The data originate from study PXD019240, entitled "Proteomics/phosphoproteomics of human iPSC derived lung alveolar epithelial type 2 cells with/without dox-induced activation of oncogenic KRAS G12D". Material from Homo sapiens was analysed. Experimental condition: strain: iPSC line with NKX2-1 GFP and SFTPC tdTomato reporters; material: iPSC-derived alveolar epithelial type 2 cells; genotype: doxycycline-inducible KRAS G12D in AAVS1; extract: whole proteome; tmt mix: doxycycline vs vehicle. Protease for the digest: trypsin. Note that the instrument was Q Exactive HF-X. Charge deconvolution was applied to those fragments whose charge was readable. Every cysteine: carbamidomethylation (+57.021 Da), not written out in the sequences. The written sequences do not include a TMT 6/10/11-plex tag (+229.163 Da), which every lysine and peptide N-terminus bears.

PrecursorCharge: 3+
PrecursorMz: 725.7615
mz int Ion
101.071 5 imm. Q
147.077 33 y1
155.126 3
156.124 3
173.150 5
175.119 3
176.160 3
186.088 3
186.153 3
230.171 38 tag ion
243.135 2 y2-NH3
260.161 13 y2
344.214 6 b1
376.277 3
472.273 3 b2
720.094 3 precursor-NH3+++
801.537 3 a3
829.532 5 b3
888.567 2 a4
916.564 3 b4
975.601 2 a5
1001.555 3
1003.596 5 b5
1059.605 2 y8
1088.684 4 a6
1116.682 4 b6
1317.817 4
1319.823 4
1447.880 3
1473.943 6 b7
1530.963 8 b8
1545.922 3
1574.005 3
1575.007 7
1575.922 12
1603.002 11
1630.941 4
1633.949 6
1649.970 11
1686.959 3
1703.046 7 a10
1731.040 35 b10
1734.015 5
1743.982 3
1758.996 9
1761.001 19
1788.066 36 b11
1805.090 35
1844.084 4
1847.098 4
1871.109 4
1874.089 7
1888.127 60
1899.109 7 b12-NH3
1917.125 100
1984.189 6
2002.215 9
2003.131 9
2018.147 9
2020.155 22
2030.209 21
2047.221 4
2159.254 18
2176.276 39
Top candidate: NQKSSLKGAEGQLQ (0.99)
Modifications: only the fixed ones
Molecular formula: C85[13C]12H166N23[15N]3O29
Monoisotopic mass: 2174.2628 Da
Error: -0.0 ppm
Intensity explained: 33%
Bond coverage: 12 of 13
Source protein: Ribosome biogenesis protein BMS1 homolog (BMS1, Q14692)
Residues: 1269-1282
Protein's organism: Homo sapiens
Neutral mass: 2174.263 Da
Stretches of unproven order: A9-E10